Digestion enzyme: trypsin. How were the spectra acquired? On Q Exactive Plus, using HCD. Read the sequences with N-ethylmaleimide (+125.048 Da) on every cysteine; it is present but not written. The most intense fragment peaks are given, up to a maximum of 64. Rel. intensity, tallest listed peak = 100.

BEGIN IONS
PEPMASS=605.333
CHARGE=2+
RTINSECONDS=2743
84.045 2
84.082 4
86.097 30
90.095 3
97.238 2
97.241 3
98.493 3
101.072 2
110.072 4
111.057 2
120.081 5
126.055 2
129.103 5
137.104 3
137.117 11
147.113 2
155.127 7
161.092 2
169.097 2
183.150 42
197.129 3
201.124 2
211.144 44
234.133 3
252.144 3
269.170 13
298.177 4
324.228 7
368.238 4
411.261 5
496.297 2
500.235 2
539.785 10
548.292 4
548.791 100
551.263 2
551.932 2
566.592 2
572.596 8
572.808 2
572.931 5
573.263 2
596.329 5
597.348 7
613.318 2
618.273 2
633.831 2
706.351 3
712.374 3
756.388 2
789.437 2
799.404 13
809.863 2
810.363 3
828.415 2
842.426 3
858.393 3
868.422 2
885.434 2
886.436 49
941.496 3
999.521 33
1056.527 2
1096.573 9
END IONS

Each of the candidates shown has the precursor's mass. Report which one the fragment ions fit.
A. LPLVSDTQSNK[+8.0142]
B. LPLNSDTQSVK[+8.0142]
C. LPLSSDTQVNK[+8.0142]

The peptide is LPLSSDTQVNK[+8.0142] (C). Ion types: b and y; matched: 9 for A, 7 for B and 17 for C.

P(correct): 99%
What each peak is:
ion	m/z
imm(Q-NH3)	84.045
imm(L/I)	86.097
imm(Q)	101.072
y1-H2O+	137.117
y1+	155.127
a2+	183.150
internal LS	201.124
b2+	211.144
y2-NH3+	252.144
y2+	269.170
internal PLS	298.177
b3+	324.228
y3+	368.238
b4+	411.261
y4+	496.297
internal PLSSD	500.235
y10-H2O++	539.785
y10++	548.791
precursor-H2O++	596.329
y5+	597.348
b6+	613.318
y6+	712.374
y7+	799.404
b8+	842.426
y8-H2O+	868.422
y8+	886.436
b9+	941.496
y9+	999.521
y10+	1096.573